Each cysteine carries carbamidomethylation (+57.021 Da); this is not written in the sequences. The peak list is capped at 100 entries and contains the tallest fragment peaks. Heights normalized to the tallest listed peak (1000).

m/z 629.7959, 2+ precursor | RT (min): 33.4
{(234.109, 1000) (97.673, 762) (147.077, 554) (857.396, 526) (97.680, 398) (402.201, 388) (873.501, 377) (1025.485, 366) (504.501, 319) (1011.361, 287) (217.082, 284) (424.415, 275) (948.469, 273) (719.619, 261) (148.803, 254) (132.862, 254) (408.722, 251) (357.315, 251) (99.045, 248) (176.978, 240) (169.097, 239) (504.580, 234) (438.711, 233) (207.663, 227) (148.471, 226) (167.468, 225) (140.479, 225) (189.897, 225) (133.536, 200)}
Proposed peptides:
1. CRPVAADSPASQ (confidence 90%)
Modified residues: only the fixed ones | Calculated monoisotopic mass: 1257.5772 Da | Bonds covered: 3 of 11 | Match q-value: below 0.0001 | Source protein: Uncharacterized protein (LtaPh_2710600, A0A640KKI3) | Location: 985-996 | Neutral mass: 1257.577 Da | Residues the ladder does not order: C1-S8, P9-A10
Annotation:
m/z 147.077: y1
m/z 217.082: y2-NH3
m/z 234.109: y2
m/z 402.201: y4
m/z 857.396: b8
m/z 1025.485: b10

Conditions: Organisms in this study: Leishmania tarentolae and Trypanosoma cruzi cruzi. Protein cleavage by trypsin. Spectra from Q Exactive, fragmentation method HCD.